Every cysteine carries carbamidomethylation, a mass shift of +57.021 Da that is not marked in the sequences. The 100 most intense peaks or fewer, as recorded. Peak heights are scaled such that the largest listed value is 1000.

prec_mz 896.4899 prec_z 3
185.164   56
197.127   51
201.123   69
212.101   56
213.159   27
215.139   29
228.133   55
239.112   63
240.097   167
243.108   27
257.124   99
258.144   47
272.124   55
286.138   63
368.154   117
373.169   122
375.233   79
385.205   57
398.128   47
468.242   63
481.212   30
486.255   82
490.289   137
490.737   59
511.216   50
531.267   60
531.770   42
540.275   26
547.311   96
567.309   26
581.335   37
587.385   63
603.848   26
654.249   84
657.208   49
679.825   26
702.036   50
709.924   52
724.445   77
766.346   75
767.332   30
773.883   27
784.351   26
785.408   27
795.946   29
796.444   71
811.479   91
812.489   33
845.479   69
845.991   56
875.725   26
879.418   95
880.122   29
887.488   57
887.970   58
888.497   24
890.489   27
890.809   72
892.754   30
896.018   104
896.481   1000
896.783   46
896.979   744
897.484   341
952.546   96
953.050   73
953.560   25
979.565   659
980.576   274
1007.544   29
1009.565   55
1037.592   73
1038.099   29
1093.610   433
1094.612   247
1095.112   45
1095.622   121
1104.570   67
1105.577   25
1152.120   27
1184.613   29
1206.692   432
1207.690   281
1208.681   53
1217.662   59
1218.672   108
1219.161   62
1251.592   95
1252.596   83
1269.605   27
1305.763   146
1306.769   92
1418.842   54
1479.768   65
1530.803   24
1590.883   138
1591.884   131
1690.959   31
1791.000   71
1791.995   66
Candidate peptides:
  QQQNDGIITVGDLVINPASHLVTVR (prob. 99%)
Modifications: none
Error: +2.8 ppm
Backbone bonds with an ion: 16 of 24
Protein match: Stage 0 sporulation protein A homolog (Moth_0070, Q2RMD0)
Species: Moorella thermoacetica
Neutral mass: 2686.448 Da
Peak identities:
375.233: y(3)
587.385: y(5)
724.445: y(6)
811.479: y(7)
979.565: y(9)
490.289: y(9)^2
1093.610: y(10)
547.311: y(10)^2
1206.692: y(11)
603.848: y(11)^2
1305.763: y(12)
1418.842: y(13)
709.924: y(13)^2
1590.883: y(15)
795.946: y(15)^2
845.479: y(16)^2
1791.000: y(17)
952.546: y(18)^2
1037.592: y(20)^2
1152.120: y(22)^2
257.124: b(2)
784.351: b(7)
1269.605: b(12)
887.488: y(17)-17^2
239.112: b(2)-18
240.097: b(2)-17
368.154: b(3)-17
481.212: b(4)-18
654.249: b(6)-17
766.346: b(7)-18
767.332: b(7)-17
879.418: b(8)-18
1251.592: b(12)-18
890.489: precursor-18^3
890.809: precursor-17^3
896.481: precursor^3
185.164: int. LV-28
197.127: int. IT-18
201.123: int. TV
212.101: int. NP
213.159: int. LV
215.139: int. IT
228.133: int. IN
243.108: int. QN
258.144: int. TVG
272.124: int. VGD
286.138: int. DGI
373.169: int. TVGD
385.205: int. VGDL
812.489: y(7) M+1
953.050: y(18)^2 M+1
953.560: y(18)^2 M+2
980.576: y(9) M+1
1038.099: y(20)^2 M+1
1094.612: y(10) M+1
1095.622: y(10) M+2
1207.690: y(11) M+1
1252.596: b(12)-18 M+1
1306.769: y(12) M+1
1591.884: y(15) M+1
1791.995: y(17) M+1

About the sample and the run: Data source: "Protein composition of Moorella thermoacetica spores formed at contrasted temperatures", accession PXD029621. In terms of species, the sample is from Moorella thermoacetica ATCC 39073. Recorded for this sample: strain: ATCC 39073; material: spores; treatment: sporulation at 55 °C; medium: meat liver agar; extract: total spore protein extract. The digesting enzyme was trypsin. How were the spectra acquired? On Exactive Plus, using HCD.